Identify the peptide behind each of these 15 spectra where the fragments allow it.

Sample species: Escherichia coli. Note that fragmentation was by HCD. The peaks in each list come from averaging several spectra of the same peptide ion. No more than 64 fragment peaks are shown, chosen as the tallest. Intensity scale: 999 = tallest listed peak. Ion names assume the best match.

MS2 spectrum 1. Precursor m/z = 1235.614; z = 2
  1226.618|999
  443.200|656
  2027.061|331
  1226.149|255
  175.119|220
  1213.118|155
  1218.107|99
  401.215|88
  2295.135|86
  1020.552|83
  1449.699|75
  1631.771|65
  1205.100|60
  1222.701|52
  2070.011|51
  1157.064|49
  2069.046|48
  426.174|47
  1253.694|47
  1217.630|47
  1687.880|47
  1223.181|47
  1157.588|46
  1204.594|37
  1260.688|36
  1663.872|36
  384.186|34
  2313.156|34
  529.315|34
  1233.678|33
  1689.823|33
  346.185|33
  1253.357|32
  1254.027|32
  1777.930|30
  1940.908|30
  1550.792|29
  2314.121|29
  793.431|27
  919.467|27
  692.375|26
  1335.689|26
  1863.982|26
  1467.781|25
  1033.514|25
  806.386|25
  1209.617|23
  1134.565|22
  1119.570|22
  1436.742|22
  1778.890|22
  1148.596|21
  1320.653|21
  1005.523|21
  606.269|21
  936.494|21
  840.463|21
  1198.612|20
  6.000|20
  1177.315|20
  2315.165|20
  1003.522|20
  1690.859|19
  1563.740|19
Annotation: y1+ (175.119), y3+ (401.215), y4+ (529.315), y5+ (692.375), y6+ (793.431), y15+ (1777.930), y20+ (2314.121), y20++ (1157.588), b4+ (443.200), b5+ (606.269), b7+ (806.386), b8+ (919.467), b9+ (1033.514), b10+ (1134.565), b12+ (1320.653), b13+ (1449.699), b16+ (1778.890), b18+ (2070.011), b20++ (1148.596), y3-NH3+ (384.186), y8-H2O+ (1003.522), y17-H2O++ (1005.523), b4-NH3+ (426.174), parent-H2O++ (1226.618)
Candidate sequences:
1) RGNDYSILNTVSEN[Deamidated]LTYKPER (80%)
2) RGNDYSILN[Deamidated]TVSENLTYKPER (20%)
Same sequence; the site is what is uncertain.

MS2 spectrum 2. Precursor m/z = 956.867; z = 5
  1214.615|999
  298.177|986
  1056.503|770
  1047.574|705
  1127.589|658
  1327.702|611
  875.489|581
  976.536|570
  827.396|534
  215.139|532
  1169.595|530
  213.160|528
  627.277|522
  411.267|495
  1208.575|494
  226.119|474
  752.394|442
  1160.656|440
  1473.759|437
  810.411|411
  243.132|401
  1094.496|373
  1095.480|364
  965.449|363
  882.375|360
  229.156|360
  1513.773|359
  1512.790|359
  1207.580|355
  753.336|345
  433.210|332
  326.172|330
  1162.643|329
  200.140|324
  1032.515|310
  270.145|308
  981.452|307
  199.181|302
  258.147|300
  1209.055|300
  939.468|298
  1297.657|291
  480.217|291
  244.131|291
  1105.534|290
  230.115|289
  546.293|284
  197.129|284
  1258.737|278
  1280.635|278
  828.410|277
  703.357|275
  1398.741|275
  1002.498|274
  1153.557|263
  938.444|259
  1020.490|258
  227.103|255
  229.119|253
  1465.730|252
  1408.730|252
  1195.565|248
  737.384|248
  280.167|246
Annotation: y4+ (480.217), y5+ (627.277), y7+ (827.396), y9+ (1056.503), y10+ (1169.595), y11+ (1297.657), y15++ (828.410), y23++ (1214.615), y44^5 (939.468), b3+ (298.177), b4+ (411.267), b12+ (1162.643), y8-NH3+ (938.444), y11-NH3+ (1280.635), b3-H2O+ (280.167), b14-H2O+ (1408.730)
Candidate sequences:
1) SPLLPQLGLGADYTYSNGYRDAN[Deamidated]GINSNATSASLQLTQSIFDMSK (40%)
2) SPLLPQLGLGADYTYSN[Deamidated]GYRDANGINSNATSASLQLTQSIFDMSK (35%)
3) SPLLPQLGLGADYTYSNGYRDANGINSN[Deamidated]ATSASLQLTQSIFDMSK (5%)
4) SPLLPQLGLGADYTYSNGYRDANGIN[Deamidated]SNATSASLQLTQSIFDMSK (5%)
Same sequence; the site is what is uncertain.

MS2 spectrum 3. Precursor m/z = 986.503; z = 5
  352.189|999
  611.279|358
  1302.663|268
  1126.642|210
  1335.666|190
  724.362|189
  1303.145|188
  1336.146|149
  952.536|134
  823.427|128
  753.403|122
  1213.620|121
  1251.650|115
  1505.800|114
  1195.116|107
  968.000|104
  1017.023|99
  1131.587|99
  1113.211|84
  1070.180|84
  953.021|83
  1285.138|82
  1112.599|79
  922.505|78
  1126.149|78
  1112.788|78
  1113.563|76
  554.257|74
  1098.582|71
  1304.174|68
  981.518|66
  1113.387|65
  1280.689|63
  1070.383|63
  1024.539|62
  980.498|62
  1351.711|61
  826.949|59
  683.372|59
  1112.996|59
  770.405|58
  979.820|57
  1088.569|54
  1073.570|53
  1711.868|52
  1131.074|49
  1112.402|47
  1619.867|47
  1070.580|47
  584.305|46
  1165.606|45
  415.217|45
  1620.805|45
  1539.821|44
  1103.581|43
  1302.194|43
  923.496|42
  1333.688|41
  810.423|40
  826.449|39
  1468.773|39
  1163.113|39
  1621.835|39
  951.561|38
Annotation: y4+ (554.257), y5+ (611.279), y6+ (724.362), y7+ (823.427), y8+ (922.505), y11+ (1165.606), y12+ (1280.689), y14+ (1505.800), y14++ (753.403), y15+ (1620.805), b4+ (415.217), b12+ (1351.711), b18++ (981.518), b19++ (1017.023), b20++ (1073.570), b21++ (1131.074), b22++ (1195.116), b23++ (1251.650), b30+++ (1103.581), b12-H2O+ (1333.688), internal-PKDGSV (584.305), y8+ isotope (923.496), b21++ isotope (1131.587), y15+ isotope (1621.835)
Candidate sequences:
1) SDVLFN[Deamidated]FNKATLKPEGQAALDQLYSQLSN[Deamidated]LDPKDGSVVVLGYTDR (40%)
2) SDVLFNFN[Deamidated]KATLKPEGQAALDQLYSQLSN[Deamidated]LDPKDGSVVVLGYTDR (40%)
Same sequence; the site is what is uncertain.

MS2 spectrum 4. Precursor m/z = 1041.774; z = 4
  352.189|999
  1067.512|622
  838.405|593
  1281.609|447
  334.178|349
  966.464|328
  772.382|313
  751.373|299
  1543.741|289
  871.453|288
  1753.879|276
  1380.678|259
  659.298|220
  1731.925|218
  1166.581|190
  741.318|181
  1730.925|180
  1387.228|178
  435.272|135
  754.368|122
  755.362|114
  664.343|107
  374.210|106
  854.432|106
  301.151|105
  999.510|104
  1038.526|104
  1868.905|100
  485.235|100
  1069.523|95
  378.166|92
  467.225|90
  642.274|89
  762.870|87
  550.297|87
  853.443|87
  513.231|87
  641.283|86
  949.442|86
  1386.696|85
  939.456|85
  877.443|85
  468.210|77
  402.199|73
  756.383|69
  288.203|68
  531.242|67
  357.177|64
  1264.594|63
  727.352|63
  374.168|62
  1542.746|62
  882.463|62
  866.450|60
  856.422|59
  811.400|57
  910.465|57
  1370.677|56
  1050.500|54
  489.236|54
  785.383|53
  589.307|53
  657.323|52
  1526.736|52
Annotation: y2+ (288.203), y3+ (435.272), y4+ (550.297), y5+ (664.343), y6+ (751.373), y7+ (838.405), y8+ (966.464), y9+ (1067.512), y10+ (1166.581), y11+ (1281.609), y12+ (1380.678), y13+ (1543.741), y15+ (1753.879), y15++ (877.443), y16+ (1868.905), b3+ (301.151), b4+ (402.199), b5+ (531.242), b7+ (659.298), b8+ (772.382), b9+ (871.453), b10+ (999.510), b16+ (1542.746), y8-NH3+ (949.442), b5-H2O+ (513.231), b7-NH3+ (642.274), b8-H2O+ (754.368), b8-NH3+ (755.362), b9-H2O+ (853.443), b9-NH3+ (854.432), a4+ (374.210), internal-QLD (357.177), internal-YVD (378.166), internal-QQLD (485.235), internal-DPIY (489.236)
Candidate sequences:
1) SNVTEGALVQN[Deamidated]GQATALATVQQLDPIYVDVTQSSNDFLR (99%)
Share of listed intensity explained: 63%

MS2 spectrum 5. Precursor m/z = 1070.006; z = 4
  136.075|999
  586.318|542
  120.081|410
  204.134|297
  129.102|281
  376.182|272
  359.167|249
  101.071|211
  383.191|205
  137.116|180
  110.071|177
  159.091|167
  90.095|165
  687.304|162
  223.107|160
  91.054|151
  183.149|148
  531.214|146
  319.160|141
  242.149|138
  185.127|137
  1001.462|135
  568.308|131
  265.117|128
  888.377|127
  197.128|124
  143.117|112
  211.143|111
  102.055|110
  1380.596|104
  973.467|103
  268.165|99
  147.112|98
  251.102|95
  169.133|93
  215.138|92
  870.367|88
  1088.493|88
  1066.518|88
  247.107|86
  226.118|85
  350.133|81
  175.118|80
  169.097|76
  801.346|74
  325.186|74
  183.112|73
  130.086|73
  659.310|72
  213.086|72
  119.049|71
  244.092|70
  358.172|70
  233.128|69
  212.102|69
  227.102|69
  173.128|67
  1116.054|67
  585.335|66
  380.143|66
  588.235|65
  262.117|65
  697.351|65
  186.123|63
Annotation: y1+ (147.112), y2+ (204.134), y3+ (319.160), y4+ (376.182), y6+ (586.318), y21++ (1066.518), y22++ (1116.054), b3+ (359.167), b5+ (531.214), b6+ (588.235), b7+ (687.304), b9+ (801.346), b10+ (888.377), b11+ (1001.462), b12+ (1088.493), b14+ (1380.596), y1-H2O+ (129.102), y1-NH3+ (130.086), y2-H2O+ (186.123), y4-H2O+ (358.172), y7-NH3+ (697.351), b10-H2O+ (870.367), a7+ (659.310), a11+ (973.467), internal-PL-CO (183.149), internal-PL (211.143), internal-SY-CO (223.107), internal-QP (226.118), internal-LQ (242.149), internal-SY (251.102), internal-GFG (262.117), internal-PLG (268.165), internal-YEG (350.133), internal-SYE (380.143), internal-PLGN[Deamidated] (383.191), imm Q (101.071), imm E (102.055), imm F (120.081), imm Y (136.075)
Candidate sequences:
1) RSN[Deamidated]GDGVGGSISYEYEGFGIVGAYGAADRTNLQEAQPLGN[Deamidated]GK (90%)
Share of listed intensity explained: 71%

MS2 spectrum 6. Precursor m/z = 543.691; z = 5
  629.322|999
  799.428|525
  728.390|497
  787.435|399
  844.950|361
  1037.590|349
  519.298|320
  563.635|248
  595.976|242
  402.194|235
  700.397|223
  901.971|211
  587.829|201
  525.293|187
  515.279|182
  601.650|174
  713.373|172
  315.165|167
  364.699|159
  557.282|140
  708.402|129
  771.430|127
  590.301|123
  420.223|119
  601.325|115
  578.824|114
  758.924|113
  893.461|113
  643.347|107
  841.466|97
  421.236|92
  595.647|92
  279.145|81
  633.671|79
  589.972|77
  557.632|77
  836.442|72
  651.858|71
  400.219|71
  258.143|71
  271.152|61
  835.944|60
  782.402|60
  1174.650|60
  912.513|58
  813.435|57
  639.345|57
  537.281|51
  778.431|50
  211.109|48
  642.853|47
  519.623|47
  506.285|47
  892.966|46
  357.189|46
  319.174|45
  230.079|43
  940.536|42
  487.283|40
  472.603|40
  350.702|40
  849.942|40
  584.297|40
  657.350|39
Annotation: y3+ (319.174), y4+ (420.223), y5+ (557.282), y5++ (279.145), y7+ (713.373), y7++ (357.189), y8+ (841.466), y8++ (421.236), y9+ (940.536), y10+ (1037.590), y10++ (519.298), y11+ (1174.650), y11++ (587.829), y12++ (651.858), y13++ (708.402), y13+++ (472.603), y14++ (758.924), y14+++ (506.285), y15++ (787.435), y15+++ (525.293), y16++ (844.950), y16+++ (563.635), y17++ (901.971), y17+++ (601.650), y18+++ (639.345), b2+ (271.152), b3+ (402.194), b4+ (515.279), b4++ (258.143), b5+ (629.322), b5++ (315.165), b6+ (728.390), b6++ (364.699), b7+ (799.428), b7++ (400.219), b8+ (912.513), y11-H2O++ (578.824), y12-H2O++ (642.853), y12-NH3++ (643.347), y15-H2O++ (778.431), y16-H2O++ (835.944), y16-NH3++ (836.442), y17-H2O++ (892.966), y17-NH3++ (893.461), b7-NH3+ (782.402), a4+ (487.283), a5+ (601.325), a6+ (700.397), a7+ (771.430), internal-NN[Deamidated] (230.079)
Candidate sequences:
1) RNMINVALNN[Deamidated]GTLQHPVKGVHTGSR (98%)
Share of listed intensity explained: 88%

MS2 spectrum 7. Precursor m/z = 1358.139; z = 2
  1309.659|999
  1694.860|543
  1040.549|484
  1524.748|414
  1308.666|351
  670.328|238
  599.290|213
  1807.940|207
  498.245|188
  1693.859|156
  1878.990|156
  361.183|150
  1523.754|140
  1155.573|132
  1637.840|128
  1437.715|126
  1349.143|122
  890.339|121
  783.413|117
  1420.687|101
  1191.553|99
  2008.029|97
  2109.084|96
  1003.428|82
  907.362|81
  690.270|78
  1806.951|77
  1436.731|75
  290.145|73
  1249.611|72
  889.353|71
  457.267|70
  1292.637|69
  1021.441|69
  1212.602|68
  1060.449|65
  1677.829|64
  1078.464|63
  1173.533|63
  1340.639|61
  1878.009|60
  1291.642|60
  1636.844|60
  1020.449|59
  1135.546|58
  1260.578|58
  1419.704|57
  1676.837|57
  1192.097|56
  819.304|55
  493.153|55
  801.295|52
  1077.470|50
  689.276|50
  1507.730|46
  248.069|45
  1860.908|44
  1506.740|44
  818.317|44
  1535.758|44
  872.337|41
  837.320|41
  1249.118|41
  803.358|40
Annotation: y2+ (290.145), y3+ (361.183), y4+ (498.245), y5+ (599.290), y6+ (670.328), y7+ (783.413), y10+ (1040.549), y11+ (1155.573), y12+ (1212.602), y13+ (1309.659), y14+ (1437.715), y15+ (1524.748), y16+ (1637.840), y17+ (1694.860), y18+ (1807.940), y19+ (1878.990), y20+ (2008.029), y21+ (2109.084), y24++ (1249.118), b7+ (837.320), b9+ (1021.441), b10+ (1078.464), b11+ (1191.553), y13-H2O+ (1291.642), y13-NH3+ (1292.637), y14-H2O+ (1419.704), y14-NH3+ (1420.687), y15-H2O+ (1506.740), y15-NH3+ (1507.730), y17-H2O+ (1676.837), y17-NH3+ (1677.829), b6-H2O+ (690.270), b7-H2O+ (819.304), b8-H2O+ (890.339), b9-H2O+ (1003.428), b10-H2O+ (1060.449), b11-H2O+ (1173.533), b12-H2O+ (1260.578), parent-H2O++ (1349.143), y24++ isotope (1249.611)
Candidate sequences:
1) SMN[Deamidated]C[Carbamidomethyl]LTEALGLSQPGN[Deamidated]GSLLATHADR (99%)
Share of listed intensity explained: 76%

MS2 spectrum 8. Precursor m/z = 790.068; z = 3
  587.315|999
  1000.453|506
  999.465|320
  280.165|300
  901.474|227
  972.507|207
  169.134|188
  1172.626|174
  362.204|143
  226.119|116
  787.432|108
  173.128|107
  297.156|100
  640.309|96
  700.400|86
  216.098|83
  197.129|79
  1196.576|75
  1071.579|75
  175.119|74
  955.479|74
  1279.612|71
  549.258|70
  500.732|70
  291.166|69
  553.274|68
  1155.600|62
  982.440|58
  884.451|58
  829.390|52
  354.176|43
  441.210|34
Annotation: y3+ (291.166), y4+ (362.204), y6+ (587.315), y7+ (700.400), y8+ (787.432), y9+ (901.474), y10+ (972.507), y11+ (1071.579), y12+ (1172.626), b2+ (216.098), b5+ (553.274), b9+ (1000.453), b9++ (500.732), b10++ (549.258), b11+ (1196.576), y9-NH3+ (884.451), y10-NH3+ (955.479), y12-NH3+ (1155.600), b9-H2O+ (982.440), b12-H2O+ (1279.612), b12-H2O++ (640.309), internal-PV-CO (169.134), internal-PV (197.129), internal-PQ (226.119), internal-PQA (297.156), internal-PQAG (354.176), internal-PQAGS (441.210)
Candidate sequences:
1) SQTVHFQGN[Deamidated]PVTVANSIPQAGSK (98%)
Share of listed intensity explained: 82%

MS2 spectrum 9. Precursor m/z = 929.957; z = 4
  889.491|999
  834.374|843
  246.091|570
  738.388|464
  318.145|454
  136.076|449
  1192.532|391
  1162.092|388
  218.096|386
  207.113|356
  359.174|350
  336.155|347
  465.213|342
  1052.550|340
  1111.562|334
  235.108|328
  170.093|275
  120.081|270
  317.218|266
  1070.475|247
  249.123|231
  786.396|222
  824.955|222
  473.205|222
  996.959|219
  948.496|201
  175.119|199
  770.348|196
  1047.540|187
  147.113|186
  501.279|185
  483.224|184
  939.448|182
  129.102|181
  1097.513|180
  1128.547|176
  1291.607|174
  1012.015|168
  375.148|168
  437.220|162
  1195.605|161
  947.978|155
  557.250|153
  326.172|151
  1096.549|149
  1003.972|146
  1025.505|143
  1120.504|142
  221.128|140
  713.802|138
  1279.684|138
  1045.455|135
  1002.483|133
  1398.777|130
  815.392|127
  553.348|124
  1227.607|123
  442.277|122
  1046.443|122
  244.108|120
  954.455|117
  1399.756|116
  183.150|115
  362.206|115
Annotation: y1+ (175.119), y8+ (889.491), y9+ (1052.550), b12++ (713.802), b13++ (770.348), b14++ (834.374), b16++ (939.448), b17++ (996.959), b18++ (1070.475), internal-PID (326.172), internal-PIDM[Oxidation] (473.205), imm F (120.081), imm Y (136.076)
Candidate sequences:
1) RGQDDAIM[Oxidation]EEHQIQPIDM[Oxidation]VVVN[Deamidated]LYPFAQTVAR (90%)
Share of listed intensity explained: 29%

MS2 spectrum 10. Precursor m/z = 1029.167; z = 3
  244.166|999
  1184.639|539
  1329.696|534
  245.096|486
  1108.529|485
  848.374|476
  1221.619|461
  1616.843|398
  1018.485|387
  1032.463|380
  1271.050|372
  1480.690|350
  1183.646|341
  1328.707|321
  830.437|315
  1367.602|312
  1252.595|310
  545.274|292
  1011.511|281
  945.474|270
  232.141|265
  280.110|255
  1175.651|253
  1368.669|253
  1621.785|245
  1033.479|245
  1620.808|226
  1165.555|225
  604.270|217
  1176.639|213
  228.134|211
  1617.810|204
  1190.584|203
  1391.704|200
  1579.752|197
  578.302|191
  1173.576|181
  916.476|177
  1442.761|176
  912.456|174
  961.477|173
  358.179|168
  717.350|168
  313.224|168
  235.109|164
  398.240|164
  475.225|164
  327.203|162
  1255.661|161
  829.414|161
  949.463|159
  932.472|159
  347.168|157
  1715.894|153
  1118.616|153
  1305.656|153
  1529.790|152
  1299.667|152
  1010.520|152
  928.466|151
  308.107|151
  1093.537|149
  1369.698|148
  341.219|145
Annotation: y2+ (244.166), y10+ (1118.616), y11+ (1175.651), y15+ (1621.785), y25++ (1368.669), b2+ (235.109), y17-H2O++ (916.476), y11+ isotope (1176.639)
Candidate sequences:
1) SFDPM[Oxidation]ISETLVEVMN[Deamidated]AEGPQLHTNAIPK (45%)
2) SFDPMISETLVEVM[Oxidation]N[Deamidated]AEGPQLHTNAIPK (10%)
3) SFDPMISETLVEVM[Oxidation]NAEGPQLHTN[Deamidated]AIPK (5%)
Same sequence; the site is what is uncertain.

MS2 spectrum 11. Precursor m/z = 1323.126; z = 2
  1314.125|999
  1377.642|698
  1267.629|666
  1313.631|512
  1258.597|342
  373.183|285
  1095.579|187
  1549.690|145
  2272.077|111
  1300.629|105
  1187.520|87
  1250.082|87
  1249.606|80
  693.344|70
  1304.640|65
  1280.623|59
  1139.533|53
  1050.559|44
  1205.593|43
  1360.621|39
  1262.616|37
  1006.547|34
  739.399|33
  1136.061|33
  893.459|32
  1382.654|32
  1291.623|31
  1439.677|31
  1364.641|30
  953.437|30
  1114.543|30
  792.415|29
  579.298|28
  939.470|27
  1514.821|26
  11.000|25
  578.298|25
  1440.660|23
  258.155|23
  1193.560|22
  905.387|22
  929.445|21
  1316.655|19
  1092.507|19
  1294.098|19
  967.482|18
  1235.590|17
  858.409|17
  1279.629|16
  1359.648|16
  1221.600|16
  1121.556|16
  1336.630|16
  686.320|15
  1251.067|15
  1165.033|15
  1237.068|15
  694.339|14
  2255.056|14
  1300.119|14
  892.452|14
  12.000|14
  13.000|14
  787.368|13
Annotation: y7+ (739.399), y9+ (939.470), y14+ (1440.660), b2+ (258.155), b3+ (373.183), b6+ (686.320), b7+ (787.368), b8+ (858.409), b9+ (929.445), b10+ (1092.507), b11+ (1205.593), b12+ (1262.616), b13+ (1377.642), b15+ (1549.690), b22++ (1165.033), b24++ (1250.082), b13-NH3+ (1360.621), parent-H2O++ (1314.125)
Candidate sequences:
1) RTDAQNTAAYIGN[Deamidated]GDR[Deamidated]AETYTGGLK (85%)
2) RTDAQN[Deamidated]TAAYIGN[Deamidated]GDRAETYTGGLK (15%)
Same sequence; the site is what is uncertain.
Share of listed intensity explained: 45%

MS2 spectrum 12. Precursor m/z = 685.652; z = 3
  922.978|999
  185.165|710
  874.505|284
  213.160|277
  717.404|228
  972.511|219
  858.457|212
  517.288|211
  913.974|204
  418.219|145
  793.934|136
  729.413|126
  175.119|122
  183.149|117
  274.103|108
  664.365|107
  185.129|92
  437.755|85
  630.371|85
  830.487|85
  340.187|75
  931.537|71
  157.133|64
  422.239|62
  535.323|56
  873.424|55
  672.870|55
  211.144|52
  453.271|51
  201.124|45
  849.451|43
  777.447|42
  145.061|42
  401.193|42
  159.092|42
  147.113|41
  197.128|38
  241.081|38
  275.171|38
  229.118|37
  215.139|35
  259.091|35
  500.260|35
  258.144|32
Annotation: y1+ (147.113), y2+ (275.171), y3+ (422.239), y4+ (535.323), y5+ (664.365), y6+ (777.447), y7+ (874.505), y7++ (437.755), b2+ (145.061), b3+ (274.103), y2-NH3+ (258.144)
Candidate sequences:
1) SGEIDMTNN[Deamidated]SMPIELFQK (50%)
2) SGEIDMTN[Deamidated]NSMPIELFQK (45%)
Same sequence; the site is what is uncertain.

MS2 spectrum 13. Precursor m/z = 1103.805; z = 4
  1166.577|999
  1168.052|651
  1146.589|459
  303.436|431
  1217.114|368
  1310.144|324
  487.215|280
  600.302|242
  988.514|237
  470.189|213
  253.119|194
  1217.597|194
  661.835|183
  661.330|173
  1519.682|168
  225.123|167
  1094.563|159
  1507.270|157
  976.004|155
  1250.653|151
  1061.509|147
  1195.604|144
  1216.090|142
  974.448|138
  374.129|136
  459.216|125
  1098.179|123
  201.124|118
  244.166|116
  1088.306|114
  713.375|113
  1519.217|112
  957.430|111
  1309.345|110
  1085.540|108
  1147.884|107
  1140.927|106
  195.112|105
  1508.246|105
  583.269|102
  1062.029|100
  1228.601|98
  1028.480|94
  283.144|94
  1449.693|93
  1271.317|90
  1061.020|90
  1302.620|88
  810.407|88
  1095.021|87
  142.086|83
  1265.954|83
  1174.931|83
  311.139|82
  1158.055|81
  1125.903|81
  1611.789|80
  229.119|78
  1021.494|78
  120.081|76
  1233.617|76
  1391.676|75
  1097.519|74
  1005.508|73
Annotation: y2+ (244.166), y9+ (1094.563), y11+ (1250.653), y19++ (988.514), y29++ (1507.270), y37+++ (1309.345), b4+ (374.129), b5+ (487.215), b6+ (600.302), b7+ (713.375), b9+ (974.448), y8-H2O+ (1005.508), y11-NH3+ (1233.617), b5-NH3+ (470.189), b6-NH3+ (583.269), b8-NH3+ (810.407), b9-NH3+ (957.430), a5+ (459.216), imm F (120.081)
Candidate sequences:
1) SGDNIILNM[Oxidation]PN[Deamidated]NVTFDSSSATLKPAGANTLTGVAM[Oxidation]VLKEYPK (30%)
2) SGDNIILNM[Oxidation]PNN[Deamidated]VTFDSSSATLKPAGANTLTGVAM[Oxidation]VLKEYPK (25%)
Same sequence; the site is what is uncertain.

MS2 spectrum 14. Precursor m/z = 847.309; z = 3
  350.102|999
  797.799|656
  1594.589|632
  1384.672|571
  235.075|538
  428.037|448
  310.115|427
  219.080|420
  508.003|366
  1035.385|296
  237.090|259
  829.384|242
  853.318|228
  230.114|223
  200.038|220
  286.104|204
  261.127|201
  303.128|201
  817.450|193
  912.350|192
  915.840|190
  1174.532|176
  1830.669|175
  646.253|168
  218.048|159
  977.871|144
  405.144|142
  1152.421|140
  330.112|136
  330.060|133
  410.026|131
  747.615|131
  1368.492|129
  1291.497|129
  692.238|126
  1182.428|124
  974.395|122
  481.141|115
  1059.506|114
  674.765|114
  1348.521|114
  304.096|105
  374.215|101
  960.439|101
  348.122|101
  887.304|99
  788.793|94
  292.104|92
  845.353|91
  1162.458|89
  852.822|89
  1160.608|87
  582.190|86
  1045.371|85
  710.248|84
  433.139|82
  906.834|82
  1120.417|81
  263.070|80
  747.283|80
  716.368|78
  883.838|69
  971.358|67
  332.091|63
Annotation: y2+ (237.090), y17+ (1830.669), y17++ (915.840), b2+ (235.075), b3+ (350.102), b4+ (481.141), b5+ (582.190), b6+ (710.248), b21++ (1152.421), y2-H2O+ (219.080), y17-H2O++ (906.834), y18-NH3++ (971.358), b3-CH4SO+ (286.104), b3-H2O+ (332.091), b6-CH4SO+ (646.253), b6-H2O+ (692.238), internal-GMD (304.096), internal-DMT-H2O (330.112), internal-DMT (348.122), internal-EGMD (433.139)
Candidate sequences:
1) SM[Oxidation]DMTQPEGEHSAHEGMEGMDMS (90%)
Share of listed intensity explained: 33%

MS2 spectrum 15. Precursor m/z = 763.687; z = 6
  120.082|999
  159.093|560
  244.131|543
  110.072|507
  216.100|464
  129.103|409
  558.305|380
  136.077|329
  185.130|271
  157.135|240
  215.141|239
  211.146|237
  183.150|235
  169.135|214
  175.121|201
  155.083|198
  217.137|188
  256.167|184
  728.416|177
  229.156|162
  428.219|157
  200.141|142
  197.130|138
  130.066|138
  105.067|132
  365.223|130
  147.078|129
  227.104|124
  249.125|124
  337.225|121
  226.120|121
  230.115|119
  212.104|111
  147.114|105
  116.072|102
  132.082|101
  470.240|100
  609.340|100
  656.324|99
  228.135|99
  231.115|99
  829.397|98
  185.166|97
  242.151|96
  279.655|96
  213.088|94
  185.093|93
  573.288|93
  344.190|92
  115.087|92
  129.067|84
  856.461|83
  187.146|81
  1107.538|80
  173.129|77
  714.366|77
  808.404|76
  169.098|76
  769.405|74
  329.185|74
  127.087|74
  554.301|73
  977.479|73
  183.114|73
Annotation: y1+ (147.114), y4+ (470.240), y6+ (714.366), y7+ (829.397), b2+ (216.100), b3+ (329.185), y1-H2O+ (129.103), imm H (110.072), imm F (120.082)
Candidate sequences:
1) SQLPGMVEDAMKGDIDLEPFVTHTMSLDEIN[Deamidated]DAFDLMHEGK (60%)